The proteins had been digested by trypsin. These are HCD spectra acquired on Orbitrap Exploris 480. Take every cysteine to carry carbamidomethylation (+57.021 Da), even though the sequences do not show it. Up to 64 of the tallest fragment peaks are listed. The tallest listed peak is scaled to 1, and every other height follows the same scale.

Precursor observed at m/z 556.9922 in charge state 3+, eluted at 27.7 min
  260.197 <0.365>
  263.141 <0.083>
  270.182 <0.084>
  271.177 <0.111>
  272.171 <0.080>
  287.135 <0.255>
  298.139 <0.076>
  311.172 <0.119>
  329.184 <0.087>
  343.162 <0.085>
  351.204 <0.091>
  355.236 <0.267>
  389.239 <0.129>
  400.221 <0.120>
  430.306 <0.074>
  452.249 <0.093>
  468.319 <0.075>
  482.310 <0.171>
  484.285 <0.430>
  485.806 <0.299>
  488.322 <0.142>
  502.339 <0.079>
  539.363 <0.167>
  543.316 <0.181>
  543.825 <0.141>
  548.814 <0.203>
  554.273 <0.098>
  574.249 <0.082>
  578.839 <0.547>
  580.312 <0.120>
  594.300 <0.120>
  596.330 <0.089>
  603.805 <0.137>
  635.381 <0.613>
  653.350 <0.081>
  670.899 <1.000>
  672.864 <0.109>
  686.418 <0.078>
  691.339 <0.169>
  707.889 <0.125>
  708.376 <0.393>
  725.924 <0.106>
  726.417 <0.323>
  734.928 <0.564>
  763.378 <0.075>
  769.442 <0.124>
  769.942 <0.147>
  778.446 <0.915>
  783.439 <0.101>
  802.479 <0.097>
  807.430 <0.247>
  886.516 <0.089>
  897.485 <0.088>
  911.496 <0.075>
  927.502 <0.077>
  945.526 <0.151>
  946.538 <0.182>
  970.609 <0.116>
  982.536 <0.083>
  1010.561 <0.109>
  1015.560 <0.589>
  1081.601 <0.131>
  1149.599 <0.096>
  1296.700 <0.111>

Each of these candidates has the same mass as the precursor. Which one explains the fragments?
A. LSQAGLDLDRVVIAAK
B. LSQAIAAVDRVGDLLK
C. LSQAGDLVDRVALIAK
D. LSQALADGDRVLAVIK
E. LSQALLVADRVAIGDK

The peptide is LSQALADGDRVLAVIK (D). Match counts for b and y ions: 7 for A, 10 for B, 7 for C, 12 for D and 7 for E.

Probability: 99%
Ion assignments: 260.197 y2 | 287.135 int(SQA) | 311.172 b3-H2O | 329.184 b3 | 400.221 b4 | 430.306 y4 | 484.285 int(DRVL) | 485.806 y9++ | 543.316 y10++ | 578.839 y11++ | 635.381 y12++ | 670.899 y13++ | 725.924 y14-H2O++ | 726.417 y14-NH3++ | 734.928 y14++ | 769.442 y15-H2O++ | 769.942 y15-NH3++ | 778.446 y15++ | 970.609 y9
Probably mixed in: GTVYVGADVVQQTFGK/3 at m/z 556.96, with 351.204 y3 | 452.249 y4 | 580.312 y5 | 1149.599 y11